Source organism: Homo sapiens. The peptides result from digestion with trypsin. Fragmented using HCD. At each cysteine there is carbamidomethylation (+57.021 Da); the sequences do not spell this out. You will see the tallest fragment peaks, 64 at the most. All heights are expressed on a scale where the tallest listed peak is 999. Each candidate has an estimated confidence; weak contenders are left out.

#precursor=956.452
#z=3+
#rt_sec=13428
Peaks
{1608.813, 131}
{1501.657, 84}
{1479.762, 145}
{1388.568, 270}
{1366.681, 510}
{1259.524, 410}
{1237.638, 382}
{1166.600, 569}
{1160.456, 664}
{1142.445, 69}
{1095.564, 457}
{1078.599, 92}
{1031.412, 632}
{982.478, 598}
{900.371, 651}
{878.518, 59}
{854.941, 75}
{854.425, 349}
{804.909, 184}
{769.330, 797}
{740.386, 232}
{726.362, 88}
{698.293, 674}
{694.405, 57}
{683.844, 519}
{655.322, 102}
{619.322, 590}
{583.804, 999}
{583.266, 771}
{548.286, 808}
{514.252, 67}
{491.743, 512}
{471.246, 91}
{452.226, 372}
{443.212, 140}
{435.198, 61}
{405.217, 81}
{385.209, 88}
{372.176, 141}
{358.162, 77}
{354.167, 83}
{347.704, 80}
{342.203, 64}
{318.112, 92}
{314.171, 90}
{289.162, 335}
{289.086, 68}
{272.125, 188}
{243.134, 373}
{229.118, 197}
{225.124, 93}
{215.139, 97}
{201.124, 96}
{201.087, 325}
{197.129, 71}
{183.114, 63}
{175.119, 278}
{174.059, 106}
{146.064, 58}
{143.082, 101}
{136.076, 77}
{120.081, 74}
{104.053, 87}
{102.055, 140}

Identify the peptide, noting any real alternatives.
[Acetyl]-MDPLRAQQLAAELEVEMMADMYNR
Estimated confidence: very likely
Other candidates: none

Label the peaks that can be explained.
175.119 y1
289.162 y2
452.226 y3
583.266 y4
698.293 y5
769.330 y6
900.371 y7
1031.412 y8
1160.456 y9
1259.524 y10
1388.568 y11
1501.657 y12
174.059 b1
289.086 b2
655.322 b5
726.362 b6
854.425 b7
982.478 b8
491.743 b8^2
1095.564 b9
548.286 b9^2
1166.600 b10
583.804 b10^2
1237.638 b11
619.322 b11^2
1366.681 b12
683.844 b12^2
1479.762 b13
740.386 b13^2
1608.813 b14
804.909 b14^2
435.198 y3-NH3
1142.445 y9-H2O
146.064 a1
143.082 internal AA
201.087 internal AE
201.124 internal EV-CO
215.139 internal EL-CO
225.124 internal EL-H2O
229.118 internal EV
243.134 internal EL
272.125 internal AAE
314.171 internal AEL
318.112 internal MAD
342.203 internal LEV
354.167 internal ELE-H2O
358.162 internal EVE
372.176 internal ELE
385.209 internal LAAE
443.212 internal AELE
471.246 internal ELEV
694.405 internal PLRAQQ
102.055 immonium E
104.053 immonium M
136.076 immonium Y

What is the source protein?
Mitochondrial import inner membrane translocase subunit Tim10 (TIMM10, P62072), residues 1 to 24.

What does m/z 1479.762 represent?
The m/z 1479.762 peak is b13, meaning the first 13 residues (MDPLRAQQLAAEL), charge 1+.

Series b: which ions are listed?
b1, b2, b5, b6, b7, b8, b9, b10, b11, b12, b13 and b14.

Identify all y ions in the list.
y1, y2, y3, y4, y5, y6, y7, y8, y9, y10, y11 and y12.